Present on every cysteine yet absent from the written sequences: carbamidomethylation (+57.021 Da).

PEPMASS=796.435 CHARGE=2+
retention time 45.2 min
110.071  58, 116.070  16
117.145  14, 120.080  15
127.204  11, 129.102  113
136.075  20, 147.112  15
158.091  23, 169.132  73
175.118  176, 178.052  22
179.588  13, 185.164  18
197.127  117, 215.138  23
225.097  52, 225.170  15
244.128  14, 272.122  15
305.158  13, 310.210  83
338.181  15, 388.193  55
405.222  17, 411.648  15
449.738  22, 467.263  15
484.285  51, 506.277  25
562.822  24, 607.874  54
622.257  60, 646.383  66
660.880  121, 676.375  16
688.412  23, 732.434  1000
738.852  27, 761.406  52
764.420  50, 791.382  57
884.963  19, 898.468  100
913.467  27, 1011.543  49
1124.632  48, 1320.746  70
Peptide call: DGVPVLLHDETLKR, 90%
Modifications: none
Formula: C70H118N20O22
Theoretical neutral mass: 1590.8730 Da
Intensity explained: 32%
Source protein: GP-PDE domain-containing protein (SCO5661, O86738)
Location: 51-64
Neutral mass: 1590.855 Da
Residues whose order the peaks leave open: D1-V3, P4-V5, E10-K13
What each peak is:
* 110.071 = imm(H)
* 158.091 = y1-17
* 175.118 = y1
* 244.128 = a3
* 272.122 = b3
* 310.210 = internal PVL
* 449.738 = y7(2+)
* 506.277 = y8(2+)
* 562.822 = y9(2+)
* 646.383 = y5
* 660.880 = y11(2+)
* 761.406 = y6
* 898.468 = y7
* 1011.543 = y8
* 1124.632 = y9
* 1320.746 = y11

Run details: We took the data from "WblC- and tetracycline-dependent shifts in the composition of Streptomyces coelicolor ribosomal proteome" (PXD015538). This one is from Streptomyces coelicolor A3(2). YEME cultures treated with 0.25 µg/ml tetracycline for 2 h; 70S ribosomes purified by sucrose gradient, urea denatured, reduced, alkylated, trypsin digested, C18 cleaned; nanoLC C18 100 min gradient, Q Exactive HCD, label-free quantification in MaxQuant. The sample: strain: A3(2); material: 70S ribosome fraction; genotype: wild type; treatment: untreated. The sample was digested using trypsin. Setup: Q Exactive, HCD.